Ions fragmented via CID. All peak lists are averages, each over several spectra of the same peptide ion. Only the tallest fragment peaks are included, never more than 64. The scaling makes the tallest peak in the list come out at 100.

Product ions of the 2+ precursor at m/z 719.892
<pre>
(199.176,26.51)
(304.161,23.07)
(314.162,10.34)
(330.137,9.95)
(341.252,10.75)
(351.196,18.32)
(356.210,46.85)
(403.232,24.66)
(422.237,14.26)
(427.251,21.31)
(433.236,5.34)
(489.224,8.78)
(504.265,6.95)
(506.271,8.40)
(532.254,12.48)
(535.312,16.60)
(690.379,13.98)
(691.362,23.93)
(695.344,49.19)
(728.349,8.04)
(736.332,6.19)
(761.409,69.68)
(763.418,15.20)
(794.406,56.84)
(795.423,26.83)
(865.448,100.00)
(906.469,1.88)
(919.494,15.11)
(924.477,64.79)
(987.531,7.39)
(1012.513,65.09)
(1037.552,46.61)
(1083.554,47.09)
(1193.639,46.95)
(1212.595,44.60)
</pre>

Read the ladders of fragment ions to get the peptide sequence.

The precursor appears at m/z 719.892 with charge 2+; its neutral mass is 1437.769 Da.

Beginning at water plus a proton (19.018), read the y ions from the C-terminus:
y? 351.196: +332.178 = residues not identified by this step
y? 422.237: +71.041 = A
y? 535.312: +113.075 = L/I
y? 695.344: +160.032 = a gap, perhaps C + G
y? 794.406: +99.062 = V
y? 865.448: +71.042 = A
y? 1012.513: +147.065 = F
y? 1083.554: +71.041 = A
y? 1212.595: +129.041 = E
Final y -> MH+: 226.18 = a gap consistent with L/I + L/I

b ions: N-terminus first, starting mass one proton (1.007):
b? 356.210: +355.203 = residues not identified by this step
b? 427.251: +71.041 = A

So far the sequence reads (226.18 Da)EAFAV(160.032 Da)LA(332.178 Da), with masses in place of the unread parts. I and L are not distinguished.

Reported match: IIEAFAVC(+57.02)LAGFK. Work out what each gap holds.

- II: calculated 226.168, observed 226.18
- C(+57.02): calculated 160.031, observed 160.032
- GFK: calculated 332.185, observed 332.178
Its calculated mass is 1437.769 Da, and the precursor gives 1437.769.

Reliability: 0.99
Annotation: 199.18 = a2 | 314.16 = int IEA | 351.20 = y3 | 356.21 = b3 | 422.24 = y4 | 427.25 = b4 | 433.24 = y8^2 | 535.31 = y5 | 695.34 = y6 | 794.41 = y7 | 795.42 = y7+i | 865.45 = y8 | 1012.51 = y9 | 1083.55 = y10 | 1212.60 = y11